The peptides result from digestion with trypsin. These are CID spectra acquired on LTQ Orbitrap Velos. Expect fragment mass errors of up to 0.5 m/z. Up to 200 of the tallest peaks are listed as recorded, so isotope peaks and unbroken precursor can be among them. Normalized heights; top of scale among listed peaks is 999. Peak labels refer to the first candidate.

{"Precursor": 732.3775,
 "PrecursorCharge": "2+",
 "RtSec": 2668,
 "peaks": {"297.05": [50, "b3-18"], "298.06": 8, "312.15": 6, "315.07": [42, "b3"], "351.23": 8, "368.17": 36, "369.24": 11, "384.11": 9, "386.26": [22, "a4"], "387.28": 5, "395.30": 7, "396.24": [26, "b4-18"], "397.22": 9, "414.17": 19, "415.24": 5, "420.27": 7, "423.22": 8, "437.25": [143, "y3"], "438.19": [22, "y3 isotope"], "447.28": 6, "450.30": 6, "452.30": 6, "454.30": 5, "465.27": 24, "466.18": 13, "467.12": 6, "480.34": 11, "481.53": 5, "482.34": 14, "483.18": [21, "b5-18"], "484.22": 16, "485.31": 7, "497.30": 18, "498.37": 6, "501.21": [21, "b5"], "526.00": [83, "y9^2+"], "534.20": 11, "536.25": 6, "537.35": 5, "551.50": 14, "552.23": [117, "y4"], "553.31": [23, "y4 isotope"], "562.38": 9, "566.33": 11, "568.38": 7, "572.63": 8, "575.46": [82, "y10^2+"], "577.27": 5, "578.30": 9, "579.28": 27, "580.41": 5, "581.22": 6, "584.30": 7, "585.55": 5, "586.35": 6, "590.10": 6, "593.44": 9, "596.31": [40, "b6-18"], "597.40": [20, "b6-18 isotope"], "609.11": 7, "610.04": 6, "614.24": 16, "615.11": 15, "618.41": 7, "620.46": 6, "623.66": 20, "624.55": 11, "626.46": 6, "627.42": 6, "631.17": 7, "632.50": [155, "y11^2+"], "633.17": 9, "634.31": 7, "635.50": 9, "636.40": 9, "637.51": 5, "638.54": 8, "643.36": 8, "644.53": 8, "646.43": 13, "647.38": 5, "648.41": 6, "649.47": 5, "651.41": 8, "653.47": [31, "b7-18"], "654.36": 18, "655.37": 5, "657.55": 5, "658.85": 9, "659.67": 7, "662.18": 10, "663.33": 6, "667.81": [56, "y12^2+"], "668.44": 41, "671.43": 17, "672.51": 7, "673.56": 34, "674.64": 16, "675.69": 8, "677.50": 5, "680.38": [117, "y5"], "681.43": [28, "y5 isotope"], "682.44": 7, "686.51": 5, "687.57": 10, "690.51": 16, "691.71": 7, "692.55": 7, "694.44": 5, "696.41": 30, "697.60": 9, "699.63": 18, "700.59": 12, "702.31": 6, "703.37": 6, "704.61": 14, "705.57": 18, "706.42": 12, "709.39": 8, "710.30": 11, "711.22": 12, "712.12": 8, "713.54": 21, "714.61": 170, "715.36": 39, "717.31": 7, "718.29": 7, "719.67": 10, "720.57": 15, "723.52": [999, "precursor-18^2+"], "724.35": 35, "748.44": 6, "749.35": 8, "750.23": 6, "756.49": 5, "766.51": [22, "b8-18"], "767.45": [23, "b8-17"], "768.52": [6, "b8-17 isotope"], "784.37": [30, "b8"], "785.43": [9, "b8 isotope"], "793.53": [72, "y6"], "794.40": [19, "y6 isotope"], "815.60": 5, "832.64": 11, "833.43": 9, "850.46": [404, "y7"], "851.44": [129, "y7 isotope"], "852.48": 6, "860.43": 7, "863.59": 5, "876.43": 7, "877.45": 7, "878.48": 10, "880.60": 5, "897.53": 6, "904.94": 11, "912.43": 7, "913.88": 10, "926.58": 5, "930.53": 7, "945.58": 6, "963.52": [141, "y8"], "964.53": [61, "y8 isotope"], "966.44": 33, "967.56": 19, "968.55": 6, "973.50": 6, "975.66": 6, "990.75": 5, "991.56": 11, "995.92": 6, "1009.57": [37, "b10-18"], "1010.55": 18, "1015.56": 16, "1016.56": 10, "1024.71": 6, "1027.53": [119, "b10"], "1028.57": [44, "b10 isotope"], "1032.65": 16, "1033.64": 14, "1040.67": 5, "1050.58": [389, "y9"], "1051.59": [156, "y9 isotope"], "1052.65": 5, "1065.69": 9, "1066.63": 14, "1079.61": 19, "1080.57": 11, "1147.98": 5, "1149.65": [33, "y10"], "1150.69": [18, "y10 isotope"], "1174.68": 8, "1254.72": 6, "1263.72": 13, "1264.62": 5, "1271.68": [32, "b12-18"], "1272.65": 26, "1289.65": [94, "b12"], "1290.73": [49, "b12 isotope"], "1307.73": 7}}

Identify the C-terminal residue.
The residue is arginine (R).

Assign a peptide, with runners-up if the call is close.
{"EANVSLGLKDFDR": "near certain"}

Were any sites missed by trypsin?
1 missed: after K9.